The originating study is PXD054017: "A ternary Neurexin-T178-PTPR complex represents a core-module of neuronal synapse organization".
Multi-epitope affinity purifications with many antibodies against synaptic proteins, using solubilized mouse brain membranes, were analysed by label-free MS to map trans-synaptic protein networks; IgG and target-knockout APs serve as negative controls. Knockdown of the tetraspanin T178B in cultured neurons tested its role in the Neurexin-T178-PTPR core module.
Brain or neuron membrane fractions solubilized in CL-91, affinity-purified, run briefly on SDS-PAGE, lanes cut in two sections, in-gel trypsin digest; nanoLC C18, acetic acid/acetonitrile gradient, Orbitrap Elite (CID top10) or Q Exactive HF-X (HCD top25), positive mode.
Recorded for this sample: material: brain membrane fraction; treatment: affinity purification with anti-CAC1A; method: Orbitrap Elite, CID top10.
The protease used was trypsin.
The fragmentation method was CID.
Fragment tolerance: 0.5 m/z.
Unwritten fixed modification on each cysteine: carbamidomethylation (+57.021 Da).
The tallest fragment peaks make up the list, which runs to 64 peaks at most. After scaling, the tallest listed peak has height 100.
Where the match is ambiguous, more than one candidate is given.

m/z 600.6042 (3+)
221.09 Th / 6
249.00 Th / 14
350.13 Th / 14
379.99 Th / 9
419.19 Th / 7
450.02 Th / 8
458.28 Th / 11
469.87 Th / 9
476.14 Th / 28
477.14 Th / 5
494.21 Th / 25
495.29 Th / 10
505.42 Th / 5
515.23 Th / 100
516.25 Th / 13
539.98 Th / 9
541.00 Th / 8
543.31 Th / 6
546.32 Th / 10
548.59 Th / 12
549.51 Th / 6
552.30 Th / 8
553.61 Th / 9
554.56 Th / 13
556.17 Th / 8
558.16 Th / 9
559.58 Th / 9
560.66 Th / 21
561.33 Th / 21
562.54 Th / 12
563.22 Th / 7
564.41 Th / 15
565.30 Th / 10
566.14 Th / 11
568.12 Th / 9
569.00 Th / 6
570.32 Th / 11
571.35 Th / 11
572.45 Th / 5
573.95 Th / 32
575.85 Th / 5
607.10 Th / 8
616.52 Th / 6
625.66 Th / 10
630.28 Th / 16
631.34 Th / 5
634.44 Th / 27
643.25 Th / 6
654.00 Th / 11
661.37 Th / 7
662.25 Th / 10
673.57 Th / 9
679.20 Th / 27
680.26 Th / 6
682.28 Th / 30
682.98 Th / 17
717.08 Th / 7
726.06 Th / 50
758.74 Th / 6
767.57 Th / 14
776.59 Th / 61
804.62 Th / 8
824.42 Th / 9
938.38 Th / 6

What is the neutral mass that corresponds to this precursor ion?
Using (m/z − 1.00728) × 3, the mass is 1798.791 Da.

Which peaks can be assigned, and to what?
515.23,y4+
630.28,y5+
824.42,y7+
938.38,y8+
469.87,y8++
505.42,y9++
548.59,y10++
654.00,y12++
682.28,y13++
726.06,y14++
776.59,y15++
249.00,b2+
350.13,b3+
494.21,b5+
643.25,b13++
419.19,b4-H2O+
476.14,b5-H2O+
634.44,b13-H2O++
221.09,a2+
495.29,b5+ M+1
516.25,y4+ M+1
631.34,y5+ M+1

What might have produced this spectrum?
[Gln->pyro-Glu]-QHTSGLPSANGHDPQDR (99%)

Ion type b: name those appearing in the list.
b2, b3, b5 and b13.